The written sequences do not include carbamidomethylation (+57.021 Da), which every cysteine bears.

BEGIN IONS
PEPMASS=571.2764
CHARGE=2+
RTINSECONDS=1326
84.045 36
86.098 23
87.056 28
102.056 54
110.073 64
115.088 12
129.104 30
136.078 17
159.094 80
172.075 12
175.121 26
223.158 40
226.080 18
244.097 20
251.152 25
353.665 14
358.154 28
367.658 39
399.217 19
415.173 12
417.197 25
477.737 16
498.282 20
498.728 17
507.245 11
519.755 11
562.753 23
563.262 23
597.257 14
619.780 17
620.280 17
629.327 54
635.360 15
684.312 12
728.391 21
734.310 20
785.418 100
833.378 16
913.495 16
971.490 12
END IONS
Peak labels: y1 +R 175.121; y5 635.360; p-NH3++ 562.753; immonium L/I 86.098; immonium N 87.056; immonium Y 136.078
Top hit: DNGGYYISPR
Conf.: outside chance, 30%

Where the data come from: The analysed material came from Homo sapiens. Human proximal tubular HK-2 cells were exposed to sodium oxalate (with sodium selenite also studied) to investigate oxalate-induced injury and ferroptosis by label-free proteomics. These runs hold untreated HK-2 cells and sodium oxalate-treated cells, three replicates each. Sample conditions: strain: HK-2; material: cells. The digest was prepared with trypsin. MS2 spectra: HCD, acquired on Q Exactive.